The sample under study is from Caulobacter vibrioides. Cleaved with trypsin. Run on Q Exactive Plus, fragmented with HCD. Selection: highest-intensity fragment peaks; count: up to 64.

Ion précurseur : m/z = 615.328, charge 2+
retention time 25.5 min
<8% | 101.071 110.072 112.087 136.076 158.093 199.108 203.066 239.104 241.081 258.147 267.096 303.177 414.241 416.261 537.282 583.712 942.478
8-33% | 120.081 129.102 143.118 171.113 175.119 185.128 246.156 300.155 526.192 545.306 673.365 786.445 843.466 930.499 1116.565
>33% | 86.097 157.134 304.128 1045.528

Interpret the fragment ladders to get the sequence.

The precursor ion (m/z 615.328, charge 2+) has a neutral mass of 1228.641 Da.

With water plus a proton (19.018) as the starting point, the y ladder from the C-terminus reads:
y1 175.119: +156.101 = R
y2 303.177: +128.058 = Q
y3 416.261: +113.084 = L/I
y4 545.306: +129.045 = E
y5 673.365: +128.059 = Q
y6 786.445: +113.080 = L/I
y7 843.466: +57.021 = G
y8 930.499: +87.033 = S
y9 1045.528: +115.029 = D
y10 1116.565: +71.037 = A
Spacing between the final y ion and MH+: 113.08 = L/I

b series, N-terminal end first, starting from the mass of a proton (1.007):
b2 185.128: +184.121 = a gap (could be A + L/I, in either order)
b3 300.155: +115.027 = D

The matched peptide reads LADSGIQELQR and has a calculated mass of 1228.641 Da. The ladders do not distinguish L from I.

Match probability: 99%
Identified fragments: 175.119 (y1); 303.177 (y2); 416.261 (y3); 545.306 (y4); 673.365 (y5); 786.445 (y6); 843.466 (y7); 930.499 (y8); 1045.528 (y9); 1116.565 (y10); 185.128 (b2); 300.155 (b3); 158.093 (y1-NH3); 157.134 (a2); 143.118 (GI-CO internal); 171.113 (GI internal); 203.066 (DS internal); 258.147 (SGI internal); 86.097 (Imm-L/I); 101.071 (Imm-Q); 112.087 (Imm-R-NH3)